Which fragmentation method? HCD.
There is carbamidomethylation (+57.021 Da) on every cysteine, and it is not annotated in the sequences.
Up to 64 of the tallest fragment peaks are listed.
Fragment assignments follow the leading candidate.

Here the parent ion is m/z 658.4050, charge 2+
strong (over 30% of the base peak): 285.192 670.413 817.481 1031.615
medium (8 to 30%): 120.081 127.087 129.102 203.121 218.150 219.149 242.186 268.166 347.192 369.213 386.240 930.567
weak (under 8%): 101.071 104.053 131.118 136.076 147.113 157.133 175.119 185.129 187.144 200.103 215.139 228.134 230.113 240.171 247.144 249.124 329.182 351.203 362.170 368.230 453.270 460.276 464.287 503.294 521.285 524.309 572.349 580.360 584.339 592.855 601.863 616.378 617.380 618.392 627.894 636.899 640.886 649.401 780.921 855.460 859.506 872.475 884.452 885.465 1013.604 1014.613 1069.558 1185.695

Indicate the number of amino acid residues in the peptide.
The peptide is 11 residues long.

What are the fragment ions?
147.113	y1 +K
218.150	y2 +A
347.192	y3 +E
460.276	y4 +I
670.413	y6 +PL
817.481	y7 +F
930.567	y8 +L
1031.615	y9 +T
580.360	y10++ +K
285.192	b2 +(carb)-IK
386.240	b3 +T
329.182	y3-H2O
1013.604	y9-H2O
268.166	b2-NH3
368.230	b3-H2O
369.213	b3-NH3
129.102	a1
649.401	precursor-H2O++
187.144	TL-CO internal
215.139	TL internal
453.270	PLIE internal
524.309	PLIEA internal
120.081	imm F
1014.613	y9-H2O M+1

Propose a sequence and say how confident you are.
(carb)-IKTLFPLIEAK (85%); alternatively IK(carb)TLFPLIEAK (15%)
Too few site-determining ions to place the modification firmly.

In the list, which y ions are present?
y1, y2, y3, y4, y6, y7, y8, y9 and y10.

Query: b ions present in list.
b2 and b3.

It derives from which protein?
X-ray repair cross-complementing protein 5 (XRCC5, P13010), residues 533 to 543.

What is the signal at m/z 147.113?
The peak at m/z 147.113 is assigned to y1, which represents the last residue (K), charge 1+.